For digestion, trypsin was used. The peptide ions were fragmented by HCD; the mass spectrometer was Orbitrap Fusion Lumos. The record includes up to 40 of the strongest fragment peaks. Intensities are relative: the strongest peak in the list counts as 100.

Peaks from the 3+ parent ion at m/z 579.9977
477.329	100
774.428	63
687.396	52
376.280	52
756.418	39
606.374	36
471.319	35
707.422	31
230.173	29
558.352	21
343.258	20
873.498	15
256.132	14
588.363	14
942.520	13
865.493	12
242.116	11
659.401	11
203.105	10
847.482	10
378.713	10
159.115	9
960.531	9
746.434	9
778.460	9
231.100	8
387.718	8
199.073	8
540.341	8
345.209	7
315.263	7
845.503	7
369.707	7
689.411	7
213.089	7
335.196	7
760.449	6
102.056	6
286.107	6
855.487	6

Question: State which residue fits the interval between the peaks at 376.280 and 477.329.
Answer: Here the gap is 101.049, a match for threonine (T) with its residue mass of 101.048.

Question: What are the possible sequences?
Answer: (+229.16)-IQSESVSATETK(+229.16)
Confidence: 0.99

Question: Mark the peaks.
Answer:
- imm E, 102.06
- TE-CO internal, 203.11
- TE-H2O internal, 213.09
- intact tag, 230.17
- TE internal, 231.10
- a1, 315.26
- b1, 343.26
- y4-H2O^2+, 345.21
- y1, 376.28
- b2, 471.32
- y2, 477.33
- b3-H2O, 540.34
- b3, 558.35
- y3-H2O, 588.36
- y3, 606.37
- a4, 659.40
- b4, 687.40
- y4-H2O, 689.41
- y4, 707.42
- a5, 746.43
- b5-H2O, 756.42
- y5-H2O, 760.45
- b5, 774.43
- y5, 778.46
- a6, 845.50
- y6-H2O, 847.48
- b6-H2O, 855.49
- y6, 865.49
- b6, 873.50
- b7-H2O, 942.52
- b7, 960.53

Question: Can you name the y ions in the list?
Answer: y1, y2, y3, y4, y5 and y6.

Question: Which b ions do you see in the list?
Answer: b1, b2, b3, b4, b5, b6 and b7.

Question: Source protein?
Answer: Methyl-accepting chemotaxis sensory transducer (Dhaf_0283, B8G0T2), residues 439 to 450.